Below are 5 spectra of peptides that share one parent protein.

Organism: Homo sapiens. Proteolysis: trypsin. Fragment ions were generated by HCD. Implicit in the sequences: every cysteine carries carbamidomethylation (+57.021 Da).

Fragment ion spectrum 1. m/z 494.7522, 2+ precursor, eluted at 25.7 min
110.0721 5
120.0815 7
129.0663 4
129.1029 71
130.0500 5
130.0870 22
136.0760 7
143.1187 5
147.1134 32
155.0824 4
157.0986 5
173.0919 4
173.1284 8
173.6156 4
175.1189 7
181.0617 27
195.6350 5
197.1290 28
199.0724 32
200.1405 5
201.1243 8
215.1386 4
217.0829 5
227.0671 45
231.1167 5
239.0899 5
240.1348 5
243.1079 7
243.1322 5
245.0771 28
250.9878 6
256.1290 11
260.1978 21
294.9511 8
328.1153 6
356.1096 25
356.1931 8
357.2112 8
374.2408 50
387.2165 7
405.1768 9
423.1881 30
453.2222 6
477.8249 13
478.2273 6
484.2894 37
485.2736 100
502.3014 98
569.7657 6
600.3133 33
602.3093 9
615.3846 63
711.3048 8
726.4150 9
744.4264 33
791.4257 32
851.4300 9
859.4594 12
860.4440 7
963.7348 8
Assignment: EDEIQNLK
Confidence: near certain, 99%
Ion assignments: y1-H2O 129.1029, y1-NH3 130.0870, y1 147.1134, a2 217.0829, b2-H2O 227.0671, internal QN 243.1079, b2 245.0771, y2 260.1978, b3-H2O 356.1096, internal IQN 356.1931, y3-NH3 357.2112, y3 374.2408, y4-H2O 484.2894, y4-NH3 485.2736, y4 502.3014, y5 615.3846, y6-H2O 726.4150, y6 744.4264, y7 859.4594

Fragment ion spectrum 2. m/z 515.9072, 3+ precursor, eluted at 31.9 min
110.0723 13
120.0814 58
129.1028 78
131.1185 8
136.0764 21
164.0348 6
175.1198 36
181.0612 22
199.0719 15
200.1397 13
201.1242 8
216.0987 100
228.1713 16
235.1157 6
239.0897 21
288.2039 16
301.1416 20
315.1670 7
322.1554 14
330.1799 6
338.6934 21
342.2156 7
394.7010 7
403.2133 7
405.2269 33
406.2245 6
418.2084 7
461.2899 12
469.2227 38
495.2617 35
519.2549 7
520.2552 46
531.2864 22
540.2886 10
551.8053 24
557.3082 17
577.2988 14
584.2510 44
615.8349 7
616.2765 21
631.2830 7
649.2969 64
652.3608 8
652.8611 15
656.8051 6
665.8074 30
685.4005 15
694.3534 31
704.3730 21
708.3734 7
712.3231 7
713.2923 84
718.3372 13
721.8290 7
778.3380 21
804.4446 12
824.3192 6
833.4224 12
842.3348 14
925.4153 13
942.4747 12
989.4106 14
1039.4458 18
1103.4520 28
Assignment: SQVKNFEEDFM(+15.99)R
Confidence: near certain, 99%
Ion assignments: immonium F 120.0814, y1 175.1198, b2-NH3 199.0719, b2 216.0987, internal VK 228.1713, y3 2+ 235.1157, b3 315.1670, y2 322.1554, internal VKN 342.2156, y3-CH4SO 405.2269, y3 469.2227, internal KNFE 519.2549, y4-CH4SO 520.2552, b5 557.3082, y4 584.2510, y9 2+ 616.2765, y5-CH4SO 649.2969, y10-H2O 2+ 656.8051, y10 2+ 665.8074, b6 704.3730, y5 713.2923, y6-CH4SO 778.3380, y6-H2O 824.3192, b7 833.4224, y6 842.3348, y7 989.4106, y8-CH4SO 1039.4458, y8 1103.4520

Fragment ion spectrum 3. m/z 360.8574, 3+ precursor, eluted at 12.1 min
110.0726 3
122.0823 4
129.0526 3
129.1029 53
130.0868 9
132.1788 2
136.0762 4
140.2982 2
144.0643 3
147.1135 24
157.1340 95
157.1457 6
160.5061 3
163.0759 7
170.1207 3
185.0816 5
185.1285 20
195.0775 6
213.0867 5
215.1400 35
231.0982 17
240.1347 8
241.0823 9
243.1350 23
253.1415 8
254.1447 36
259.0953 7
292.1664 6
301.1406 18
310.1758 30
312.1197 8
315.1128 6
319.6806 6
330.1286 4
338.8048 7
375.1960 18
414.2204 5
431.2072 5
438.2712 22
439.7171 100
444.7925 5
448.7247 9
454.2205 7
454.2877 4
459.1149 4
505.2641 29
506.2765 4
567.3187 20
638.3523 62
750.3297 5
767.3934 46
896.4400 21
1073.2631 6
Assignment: ALEEAEKYK
Confidence: near certain, 99%
Ion assignments: y1-H2O 129.1029, y1-NH3 130.0868, immonium Y 136.0762, y1 147.1135, a2 157.1340, b2 185.1285, internal LE-CO 215.1400, internal EE-CO 231.0982, internal EE-H2O 241.0823, internal LE 243.1350, internal EE 259.0953, y2-H2O 292.1664, y2 310.1758, internal EEA-H2O 312.1197, y5 2+ 319.6806, internal EEA 330.1286, y6-H2O 2+ 375.1960, y3 438.2712, y7-H2O 2+ 439.7171, y7 2+ 448.7247, y8 2+ 505.2641, y4 567.3187, y5 638.3523, y6 767.3934, y7 896.4400

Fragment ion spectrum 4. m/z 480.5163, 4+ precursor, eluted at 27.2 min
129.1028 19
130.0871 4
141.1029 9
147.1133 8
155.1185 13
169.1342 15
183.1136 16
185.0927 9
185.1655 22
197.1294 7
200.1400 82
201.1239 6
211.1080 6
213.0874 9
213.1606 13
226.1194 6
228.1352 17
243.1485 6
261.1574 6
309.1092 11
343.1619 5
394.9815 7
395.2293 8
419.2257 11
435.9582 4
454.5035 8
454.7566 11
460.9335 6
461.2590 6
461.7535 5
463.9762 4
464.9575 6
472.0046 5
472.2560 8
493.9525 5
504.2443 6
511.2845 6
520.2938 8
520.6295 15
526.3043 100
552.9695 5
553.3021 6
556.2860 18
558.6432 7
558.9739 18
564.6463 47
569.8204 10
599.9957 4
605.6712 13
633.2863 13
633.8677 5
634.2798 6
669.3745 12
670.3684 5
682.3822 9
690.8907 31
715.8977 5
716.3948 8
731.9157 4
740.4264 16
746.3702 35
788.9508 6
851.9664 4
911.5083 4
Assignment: NIDPVNKVQNKLHSANK
Confidence: near certain, 99%
Ion assignments: y1-H2O 129.1028, y1-NH3 130.0871, y1 147.1133, internal PV-CO 169.1342, internal DP-CO 185.0927, internal PV 197.1294, a2 200.1400, b2-NH3 211.1080, internal DP 213.0874, b2 228.1352, y2 261.1574, b3 343.1619, y14 4+ 394.9815, y14 4+ isotope 395.2293, y4 419.2257, y12 3+ 460.9335, y13 3+ 493.9525, y9-H2O 2+ 511.2845, y14 3+ 526.3043, y5 556.2860, y15 3+ 564.6463, y10 2+ 569.8204, y11 2+ 633.8677, y6 669.3745, y12 2+ 690.8907, y13-NH3 2+ 731.9157, y13 2+ 740.4264, y14 2+ 788.9508, y8 911.5083

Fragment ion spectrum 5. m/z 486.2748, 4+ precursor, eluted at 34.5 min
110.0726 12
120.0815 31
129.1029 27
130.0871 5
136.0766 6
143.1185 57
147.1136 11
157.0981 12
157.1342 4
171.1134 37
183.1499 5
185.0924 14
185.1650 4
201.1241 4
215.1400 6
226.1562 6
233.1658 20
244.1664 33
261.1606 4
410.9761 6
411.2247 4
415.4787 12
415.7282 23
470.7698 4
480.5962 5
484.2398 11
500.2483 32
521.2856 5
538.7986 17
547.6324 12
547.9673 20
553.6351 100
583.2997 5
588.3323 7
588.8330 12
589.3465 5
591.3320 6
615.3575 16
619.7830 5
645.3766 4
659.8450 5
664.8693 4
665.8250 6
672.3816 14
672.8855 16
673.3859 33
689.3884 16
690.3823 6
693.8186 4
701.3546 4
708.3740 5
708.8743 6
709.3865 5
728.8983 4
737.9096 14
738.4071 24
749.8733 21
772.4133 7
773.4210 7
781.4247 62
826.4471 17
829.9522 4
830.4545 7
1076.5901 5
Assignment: GLLPSEGIVHLHSETKPK
Confidence: near certain, 99%
Ion assignments: immonium H 110.0726, y1-H2O 129.1029, y1-NH3 130.0871, a2 143.1185, y1 147.1136, internal PS-CO 157.0981, b2 171.1134, internal PS 185.0924, y2-H2O 226.1562, y2 244.1664, y15 4+ 415.4787, y15 4+ isotope 415.7282, internal PSEGI 484.2398, y14 3+ 521.2856, y9 2+ 538.7986, y15 3+ 553.6351, y10 2+ 588.3323, y16 3+ 591.3320, y12-NH3 2+ 664.8693, y12 2+ 673.3859, y6 689.3884, y13-H2O 2+ 728.8983, y13 2+ 737.9096, y13 2+ isotope 738.4071, y14-H2O 2+ 772.4133, y14 2+ 781.4247, y7 826.4471, y15 2+ 829.9522, y15 2+ isotope 830.4545, y9 1076.5901

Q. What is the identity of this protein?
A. Testis-expressed protein 9 (TEX9, Q8N6V9).

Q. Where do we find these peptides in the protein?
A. GLLPSEGIVHLHSETKPK (89-106), NIDPVNKVQNKLHSANK (109-125), EDEIQNLK (219-226), SQVKNFEEDFMR (227-238), ALEEAEKYK (302-310).

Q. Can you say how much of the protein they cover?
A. They cover 64 of 391 residues (16%).